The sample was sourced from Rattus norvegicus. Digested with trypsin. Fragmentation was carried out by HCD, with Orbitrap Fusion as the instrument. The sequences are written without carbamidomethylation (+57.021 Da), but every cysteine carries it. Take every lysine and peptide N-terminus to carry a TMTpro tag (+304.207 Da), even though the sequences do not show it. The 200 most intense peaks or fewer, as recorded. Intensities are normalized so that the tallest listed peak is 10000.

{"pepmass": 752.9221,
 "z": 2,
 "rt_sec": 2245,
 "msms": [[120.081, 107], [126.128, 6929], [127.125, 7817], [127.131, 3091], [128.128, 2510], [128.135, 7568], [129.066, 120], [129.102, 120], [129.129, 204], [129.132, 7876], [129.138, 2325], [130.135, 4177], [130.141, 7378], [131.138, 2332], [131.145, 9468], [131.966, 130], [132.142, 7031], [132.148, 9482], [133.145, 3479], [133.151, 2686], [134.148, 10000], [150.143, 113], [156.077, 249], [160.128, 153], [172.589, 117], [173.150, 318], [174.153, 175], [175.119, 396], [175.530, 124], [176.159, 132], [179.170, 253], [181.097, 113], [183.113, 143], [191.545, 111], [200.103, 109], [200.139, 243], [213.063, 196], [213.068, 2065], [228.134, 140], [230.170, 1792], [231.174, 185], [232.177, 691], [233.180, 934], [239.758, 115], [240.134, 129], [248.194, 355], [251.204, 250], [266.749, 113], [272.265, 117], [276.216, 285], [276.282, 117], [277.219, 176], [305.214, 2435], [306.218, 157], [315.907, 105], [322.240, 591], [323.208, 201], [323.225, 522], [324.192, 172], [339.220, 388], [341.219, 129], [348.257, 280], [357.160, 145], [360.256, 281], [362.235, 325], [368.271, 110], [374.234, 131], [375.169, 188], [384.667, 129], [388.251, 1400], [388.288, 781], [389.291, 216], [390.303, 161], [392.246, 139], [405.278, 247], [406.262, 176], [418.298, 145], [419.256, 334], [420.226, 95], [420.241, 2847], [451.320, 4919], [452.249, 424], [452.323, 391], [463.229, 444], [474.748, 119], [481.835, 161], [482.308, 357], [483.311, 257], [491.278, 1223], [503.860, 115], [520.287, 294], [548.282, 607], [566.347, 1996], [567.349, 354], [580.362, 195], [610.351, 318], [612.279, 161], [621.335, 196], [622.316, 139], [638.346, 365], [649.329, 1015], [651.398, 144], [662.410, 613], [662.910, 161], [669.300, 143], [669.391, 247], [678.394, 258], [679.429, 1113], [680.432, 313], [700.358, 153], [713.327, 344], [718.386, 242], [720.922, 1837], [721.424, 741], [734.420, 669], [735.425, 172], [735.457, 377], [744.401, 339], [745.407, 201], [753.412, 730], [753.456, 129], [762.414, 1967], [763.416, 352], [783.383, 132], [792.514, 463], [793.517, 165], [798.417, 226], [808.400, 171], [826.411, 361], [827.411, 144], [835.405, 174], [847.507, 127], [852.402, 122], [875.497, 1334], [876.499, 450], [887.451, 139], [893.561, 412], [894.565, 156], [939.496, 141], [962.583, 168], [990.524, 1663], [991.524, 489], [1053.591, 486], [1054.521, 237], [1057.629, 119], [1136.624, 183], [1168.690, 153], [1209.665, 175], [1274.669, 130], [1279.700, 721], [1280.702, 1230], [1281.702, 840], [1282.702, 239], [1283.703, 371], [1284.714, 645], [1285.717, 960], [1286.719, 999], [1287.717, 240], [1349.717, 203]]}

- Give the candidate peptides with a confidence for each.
  M[+15.9949]CTLIDK, confident

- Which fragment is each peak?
  126.13 is reporter ion, 127.13 is reporter ion, 127.13 is reporter ion, 128.13 is reporter ion, 128.14 is reporter ion, 129.13 is reporter ion, 129.13 is reporter ion, 129.14 is reporter ion, 130.14 is reporter ion, 130.14 is reporter ion, 131.14 is reporter ion, 131.15 is reporter ion, 132.14 is reporter ion, 132.15 is reporter ion, 133.15 is reporter ion, 133.15 is reporter ion, 134.15 is reporter ion, 305.21 is tag ion, 306.22 is tag ion 13C, 357.16 is int. CTL-18, 375.17 is int. CTL, 388.25 is y4-17^2+, 451.32 is y1, 452.25 is b1, 452.32 is y1 13C, 548.28 is b2-64, 566.35 is y2, 567.35 is y2 13C, 612.28 is b2, 649.33 is b3-64, 679.43 is y3, 680.43 is y3 13C, 713.33 is b3, 720.92 is prec-64^2+, 721.42 is prec-64^2+ 13C, 744.40 is prec-17^2+, 762.41 is b4-64, 763.42 is b4-64 13C, 792.51 is y4, 793.52 is y4 13C, 798.42 is a4, 808.40 is b4-18, 826.41 is b4, 827.41 is b4 13C, 875.50 is b5-64, 876.50 is b5-64 13C, 893.56 is y5, 894.57 is y5 13C, 939.50 is b5, 990.52 is b6-64, 991.52 is b6-64 13C, 1053.59 is y6, 1054.52 is b6

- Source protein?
  Coatomer subunit alpha (Copa, G3V6T1), residues 43 to 49.

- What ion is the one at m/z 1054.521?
  The peak at m/z 1054.521 is the ion b6, which here means the first 6 residues (MCTLID), charge 1+.